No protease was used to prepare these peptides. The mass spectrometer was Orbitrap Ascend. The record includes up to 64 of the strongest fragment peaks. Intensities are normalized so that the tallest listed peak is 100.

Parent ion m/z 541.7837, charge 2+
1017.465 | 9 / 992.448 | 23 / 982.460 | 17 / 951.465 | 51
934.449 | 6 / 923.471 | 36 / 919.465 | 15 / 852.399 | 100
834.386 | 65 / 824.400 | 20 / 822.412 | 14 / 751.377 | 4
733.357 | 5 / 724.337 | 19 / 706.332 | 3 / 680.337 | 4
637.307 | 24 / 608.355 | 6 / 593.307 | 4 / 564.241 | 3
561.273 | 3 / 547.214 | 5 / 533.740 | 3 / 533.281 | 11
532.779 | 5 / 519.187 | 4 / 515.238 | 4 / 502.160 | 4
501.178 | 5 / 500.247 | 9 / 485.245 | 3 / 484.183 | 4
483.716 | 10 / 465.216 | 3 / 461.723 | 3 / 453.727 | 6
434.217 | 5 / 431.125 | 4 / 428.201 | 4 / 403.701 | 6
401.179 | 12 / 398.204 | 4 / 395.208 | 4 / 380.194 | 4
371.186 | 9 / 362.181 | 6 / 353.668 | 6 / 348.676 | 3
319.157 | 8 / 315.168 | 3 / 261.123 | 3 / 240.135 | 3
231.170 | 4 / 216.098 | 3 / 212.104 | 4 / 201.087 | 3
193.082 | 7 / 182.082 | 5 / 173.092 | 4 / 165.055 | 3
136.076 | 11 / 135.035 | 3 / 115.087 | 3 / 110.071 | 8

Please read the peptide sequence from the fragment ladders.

The uncharged mass of the precursor at m/z 541.7837 (2+) is 1081.553 Da.

Reading the b ions from the N-terminus, with a proton (1.007) as the start:
b(n) 401.179: +400.172 = a gap (residues unknown)
b(n) 500.247: +99.068 = V
b(n) 637.307: +137.060 = H
b(n) 724.337: +87.030 = S
b(n) 852.399: +128.062 = Q
b(n) 951.465: +99.066 = V
Step from the final b ion to the whole peptide (MH+ - H2O): 113.08 = L/I

Putting the steps together: {400.172}VHSQVL. This is not a full sequence. L = Leu or Ile.

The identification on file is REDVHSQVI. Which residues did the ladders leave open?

Gap 400.172 -> RED (400.171)
Calculated mass 1081.552 Da; observed 1081.553 Da.

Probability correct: 99%
Peak labels: imm. H 110.071, internal SQ 216.098, y2 231.170, internal SQV 315.168, b5^2+ 319.157, b6-H2O^2+ 353.668, b3 401.179, b4 500.247, precursor-H2O^2+ 532.779, b5 637.307, b6-H2O 706.332, b6 724.337, a7 824.400, b7-H2O 834.386, b7 852.399, a8 923.471, b8 951.465